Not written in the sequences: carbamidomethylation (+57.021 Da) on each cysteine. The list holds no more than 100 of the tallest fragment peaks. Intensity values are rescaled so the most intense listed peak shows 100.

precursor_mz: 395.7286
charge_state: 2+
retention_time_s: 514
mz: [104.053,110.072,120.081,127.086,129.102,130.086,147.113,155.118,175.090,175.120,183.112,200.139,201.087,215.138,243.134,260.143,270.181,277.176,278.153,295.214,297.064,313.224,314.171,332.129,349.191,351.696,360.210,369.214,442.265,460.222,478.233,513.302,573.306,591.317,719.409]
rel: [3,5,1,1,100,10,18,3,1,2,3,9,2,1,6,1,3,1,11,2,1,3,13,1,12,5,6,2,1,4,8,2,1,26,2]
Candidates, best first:
1) AKIEAMK (high)
Modified residues: none | Formula: C34H63N9O10S | Precursor error: +1.0 ppm | Share of listed intensity explained: 93% | Bonds covered: 6 of 6 | Residues whose order the peaks leave open: none
Peak assignments:
147.113  y1
278.153  y2
349.191  y3
478.233  y4
591.317  y5
719.409  y6
360.210  y6^2
200.139  b2
313.224  b3
442.265  b4
513.302  b5
129.102  y1-H2O
130.086  y1-NH3
260.143  y2-H2O
460.222  y4-H2O
573.306  y5-H2O
351.696  y6-NH3^2
183.112  b2-NH3
295.214  b3-H2O
201.087  EA internal
215.138  IE-CO internal
243.134  IE internal
314.171  IEA internal
332.129  EAM internal
104.053  imm M

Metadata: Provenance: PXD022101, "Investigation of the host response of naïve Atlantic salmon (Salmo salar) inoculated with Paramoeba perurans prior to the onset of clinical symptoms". organism=Salmo salar. Conditions of this sample: material: blood serum. Enzymatic digestion was performed using trypsin. The mass spectrometer used was Q Exactive, with HCD as the fragmentation method.